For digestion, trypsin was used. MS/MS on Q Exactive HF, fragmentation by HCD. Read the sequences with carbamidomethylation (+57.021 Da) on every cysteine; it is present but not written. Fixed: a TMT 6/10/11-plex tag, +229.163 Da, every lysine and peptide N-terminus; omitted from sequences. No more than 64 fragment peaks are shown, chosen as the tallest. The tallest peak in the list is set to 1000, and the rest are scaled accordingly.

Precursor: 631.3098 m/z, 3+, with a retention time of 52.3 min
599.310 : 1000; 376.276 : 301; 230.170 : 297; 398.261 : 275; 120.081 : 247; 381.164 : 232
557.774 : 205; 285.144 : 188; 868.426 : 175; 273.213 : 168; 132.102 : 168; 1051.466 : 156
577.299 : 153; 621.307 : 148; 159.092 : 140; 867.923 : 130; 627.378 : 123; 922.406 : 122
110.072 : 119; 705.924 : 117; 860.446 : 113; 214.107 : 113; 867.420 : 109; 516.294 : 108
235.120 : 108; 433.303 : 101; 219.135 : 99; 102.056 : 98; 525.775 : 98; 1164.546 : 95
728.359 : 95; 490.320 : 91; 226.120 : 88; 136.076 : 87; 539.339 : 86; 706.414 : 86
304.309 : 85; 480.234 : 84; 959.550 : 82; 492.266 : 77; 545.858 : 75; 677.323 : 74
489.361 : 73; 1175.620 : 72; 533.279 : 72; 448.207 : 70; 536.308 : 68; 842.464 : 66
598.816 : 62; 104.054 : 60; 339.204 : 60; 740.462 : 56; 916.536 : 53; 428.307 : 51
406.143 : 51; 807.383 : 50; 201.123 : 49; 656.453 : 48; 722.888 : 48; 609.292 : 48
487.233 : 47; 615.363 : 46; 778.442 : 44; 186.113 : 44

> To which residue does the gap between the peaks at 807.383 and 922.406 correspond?
Taking the difference yields 115.023, in agreement with aspartate (D), residue mass 115.027.

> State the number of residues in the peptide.
14 residues in total.

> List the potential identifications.
FDEWDELPHGFASL (0.99)

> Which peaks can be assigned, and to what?
* 230.170 = tag ion
* 120.081 = immonium F
* 132.102 = y(1)
* 1051.466 = b(6)
* 621.307 = b(3)
* 159.092 = immonium W
* 922.406 = b(5)
* 110.072 = immonium H
* 219.135 = y(2)
* 102.056 = immonium E
* 1164.546 = b(7)
* 728.359 = y(7)
* 492.266 = b(2)
* 807.383 = b(4)
* 201.123 = y(2)-H2O

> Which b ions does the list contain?
b2, b3, b4, b5, b6 and b7.